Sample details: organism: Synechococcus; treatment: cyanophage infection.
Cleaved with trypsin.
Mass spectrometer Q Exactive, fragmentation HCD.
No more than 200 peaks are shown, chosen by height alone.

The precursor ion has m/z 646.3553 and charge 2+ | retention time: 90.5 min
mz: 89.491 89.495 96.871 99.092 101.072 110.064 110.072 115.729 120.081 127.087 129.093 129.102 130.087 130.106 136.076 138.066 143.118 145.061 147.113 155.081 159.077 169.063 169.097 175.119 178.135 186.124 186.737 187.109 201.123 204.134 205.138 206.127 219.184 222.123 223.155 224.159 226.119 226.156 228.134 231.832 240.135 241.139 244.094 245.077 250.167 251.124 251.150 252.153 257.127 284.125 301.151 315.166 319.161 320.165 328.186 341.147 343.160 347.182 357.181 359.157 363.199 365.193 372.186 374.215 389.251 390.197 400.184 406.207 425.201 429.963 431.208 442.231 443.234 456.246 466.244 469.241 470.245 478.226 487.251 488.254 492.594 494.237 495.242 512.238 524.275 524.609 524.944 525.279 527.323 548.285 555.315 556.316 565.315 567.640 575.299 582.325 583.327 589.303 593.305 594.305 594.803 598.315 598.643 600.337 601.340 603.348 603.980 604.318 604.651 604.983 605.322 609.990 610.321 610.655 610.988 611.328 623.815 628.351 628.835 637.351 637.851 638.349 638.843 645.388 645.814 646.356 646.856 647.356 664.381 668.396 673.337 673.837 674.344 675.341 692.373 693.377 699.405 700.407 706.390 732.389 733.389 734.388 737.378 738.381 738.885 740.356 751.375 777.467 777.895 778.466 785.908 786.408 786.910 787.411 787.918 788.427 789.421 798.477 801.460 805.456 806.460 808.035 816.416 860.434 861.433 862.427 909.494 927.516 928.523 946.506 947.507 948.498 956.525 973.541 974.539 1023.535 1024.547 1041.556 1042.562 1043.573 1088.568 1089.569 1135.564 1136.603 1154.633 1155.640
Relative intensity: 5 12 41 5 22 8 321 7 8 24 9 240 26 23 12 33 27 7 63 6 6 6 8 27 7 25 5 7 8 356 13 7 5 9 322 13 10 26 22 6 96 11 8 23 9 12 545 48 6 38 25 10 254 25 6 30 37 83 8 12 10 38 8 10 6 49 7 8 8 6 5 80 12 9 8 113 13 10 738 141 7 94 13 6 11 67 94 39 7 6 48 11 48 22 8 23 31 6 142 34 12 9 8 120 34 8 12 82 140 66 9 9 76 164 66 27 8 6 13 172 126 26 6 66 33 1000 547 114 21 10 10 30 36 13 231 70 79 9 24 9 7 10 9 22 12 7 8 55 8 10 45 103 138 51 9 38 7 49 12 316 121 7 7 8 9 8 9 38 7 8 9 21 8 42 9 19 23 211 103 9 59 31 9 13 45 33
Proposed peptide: HLNEVVIPAN(deam)GK
Reliability: secure, 99%
Mods: deamidation on N10
Precursor error: +2.2 ppm
Observed mass: 1290.696 Da
Order not fixed by the main ion series: none
Fragment annotation: 147.113 is y1+, 204.134 is y2+, 319.161 is y3+, 390.197 is y4+, 487.251 is y5+, 600.337 is y6+, 699.405 is y7+, 798.477 is y8+, 927.516 is y9+, 1041.556 is y10+, 1154.633 is y11+, 251.150 is b2+, 365.193 is b3+, 494.237 is b4+, 593.305 is b5+, 692.373 is b6+, 805.456 is b7+, 973.541 is b9+, 1088.568 is b10+, 129.102 is y1-H2O+, 130.087 is y1-NH3+, 186.124 is y2-H2O+, 187.109 is y2-NH3+, 301.151 is y3-H2O+, 372.186 is y4-H2O+, 347.182 is b3-H2O+, 575.299 is b5-H2O+, 788.427 is b7-NH3+, 956.525 is b9-NH3+, 223.155 is a2+, 466.244 is a4+, 664.381 is a6+, 777.467 is a7+, 637.351 is precursor-H2O++, 646.356 is precursor++, 169.097 is internal PA, 228.134 is internal LN, 244.094 is internal NE, 284.125 is internal PAN(deam), 328.186 is internal EVV, 341.147 is internal PAN(deam)G, 343.160 is internal NEV, 442.231 is internal NEVV, 456.246 is internal LNEV, 110.072 is immonium H, 130.106 is y1-H2O+ M+1, 205.138 is y2+ M+1, 224.159 is a2+ M+1, 252.153 is b2+ M+1, 320.165 is y3+ M+1, 443.234 is internal NEVV M+1, 488.254 is y5+ M+1, 495.242 is b4+ M+1, 594.305 is b5+ M+1, 601.340 is y6+ M+1, 637.851 is precursor-H2O++ M+1, 638.349 is precursor-H2O++ M+2, 646.856 is precursor++ M+1, 647.356 is precursor++ M+2, 693.377 is b6+ M+1, 700.407 is y7+ M+1, 778.466 is a7+ M+1, 806.460 is b7+ M+1, 928.523 is y9+ M+1, 974.539 is b9+ M+1, 1042.562 is y10+ M+1, 1043.573 is y10+ M+2, 1089.569 is b10+ M+1, 1155.640 is y11+ M+1